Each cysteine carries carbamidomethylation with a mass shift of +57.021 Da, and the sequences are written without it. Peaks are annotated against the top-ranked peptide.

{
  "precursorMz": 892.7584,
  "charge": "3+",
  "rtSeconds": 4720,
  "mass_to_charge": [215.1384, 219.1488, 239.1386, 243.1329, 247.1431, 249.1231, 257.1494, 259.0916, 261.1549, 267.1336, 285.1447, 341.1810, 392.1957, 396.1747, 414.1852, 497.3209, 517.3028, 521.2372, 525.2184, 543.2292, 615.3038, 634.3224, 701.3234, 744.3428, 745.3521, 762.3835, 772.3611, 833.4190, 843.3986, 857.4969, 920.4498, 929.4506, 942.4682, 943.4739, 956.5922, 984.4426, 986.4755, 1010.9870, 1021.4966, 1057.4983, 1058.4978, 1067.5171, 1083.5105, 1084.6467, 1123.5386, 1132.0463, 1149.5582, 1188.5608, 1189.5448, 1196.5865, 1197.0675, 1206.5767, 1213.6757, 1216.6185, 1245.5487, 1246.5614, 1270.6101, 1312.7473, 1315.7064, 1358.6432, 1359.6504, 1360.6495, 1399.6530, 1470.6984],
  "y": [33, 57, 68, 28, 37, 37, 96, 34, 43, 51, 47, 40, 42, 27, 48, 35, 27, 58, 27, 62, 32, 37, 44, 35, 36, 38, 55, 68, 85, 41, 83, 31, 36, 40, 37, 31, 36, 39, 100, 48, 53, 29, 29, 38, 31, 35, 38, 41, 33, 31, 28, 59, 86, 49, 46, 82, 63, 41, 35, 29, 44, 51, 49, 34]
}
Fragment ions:
261.1549 → y2 +NK
392.1957 → y3 +M
521.2372 → y4 +E
634.3224 → y5 +I
762.3835 → y6 +Q
833.4190 → y7 +A
920.4498 → y8 +S
1021.4966 → y9 +T
1149.5582 → y11 +GA
1206.5767 → y12 +G
1010.9870 → y19²⁺
1067.5171 → y20²⁺ +I
1132.0463 → y21²⁺ +E
285.1447 → b2 +(+42.01)-EL
414.1852 → b3 +E
543.2292 → b4 +E
1270.6101 → b10
1399.6530 → b11 +E
1470.6984 → b12 +A
745.3521 → y6-NH3
1188.5608 → y12-H2O
1189.5448 → y12-NH3
1123.5386 → y21-NH3²⁺
267.1336 → b2-H2O
396.1747 → b3-H2O
525.2184 → b4-H2O
257.1494 → a2
215.1384 → internal-LE-CO
243.1329 → internal-LE
259.0916 → internal-EE
Interpretation: (+42.01)-ELEEISERLEEAGGATSAQIEMNK
Reliability: 55%
Runners-up: none found
Observed mass: 2675.253 Da

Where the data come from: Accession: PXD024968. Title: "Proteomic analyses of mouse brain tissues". The sample is from Mus musculus. Protein cleavage by trypsin. Instrument = Q Exactive HF; fragmentation = HCD.